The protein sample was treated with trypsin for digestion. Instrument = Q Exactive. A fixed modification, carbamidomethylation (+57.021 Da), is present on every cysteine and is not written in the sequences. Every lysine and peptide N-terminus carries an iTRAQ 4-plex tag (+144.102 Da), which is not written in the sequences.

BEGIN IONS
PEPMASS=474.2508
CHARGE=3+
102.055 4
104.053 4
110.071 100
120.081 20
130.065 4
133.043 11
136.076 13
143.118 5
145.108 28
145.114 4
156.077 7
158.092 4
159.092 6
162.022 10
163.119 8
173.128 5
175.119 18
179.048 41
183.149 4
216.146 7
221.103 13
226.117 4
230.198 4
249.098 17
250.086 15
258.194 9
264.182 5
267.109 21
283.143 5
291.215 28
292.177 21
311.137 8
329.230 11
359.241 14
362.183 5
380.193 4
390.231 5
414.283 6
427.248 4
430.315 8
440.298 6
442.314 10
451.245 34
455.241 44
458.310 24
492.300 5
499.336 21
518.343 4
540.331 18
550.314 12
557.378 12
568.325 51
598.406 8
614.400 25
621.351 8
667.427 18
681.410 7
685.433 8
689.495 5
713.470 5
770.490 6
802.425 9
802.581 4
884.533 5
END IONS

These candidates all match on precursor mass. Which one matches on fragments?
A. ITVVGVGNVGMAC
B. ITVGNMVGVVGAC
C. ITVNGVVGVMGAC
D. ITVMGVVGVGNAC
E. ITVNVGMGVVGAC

Choice A (ITVVGVGNVGMAC). Compare the matched b and y ions: 10 for A, 5 for B, 6 for C, 5 for D and 5 for E.

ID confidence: near certain
Assigned peaks: 179.048 = y1, 250.086 = y2, 258.194 = b1, 359.241 = b2, 458.310 = b3, 557.378 = b4, 614.400 = b5, 713.470 = b6, 770.490 = b7, 884.533 = b8, 440.298 = b3-H2O, 230.198 = a1, 430.315 = a3, 104.053 = imm. M, 133.043 = imm. C(cam), 145.108 = tag ion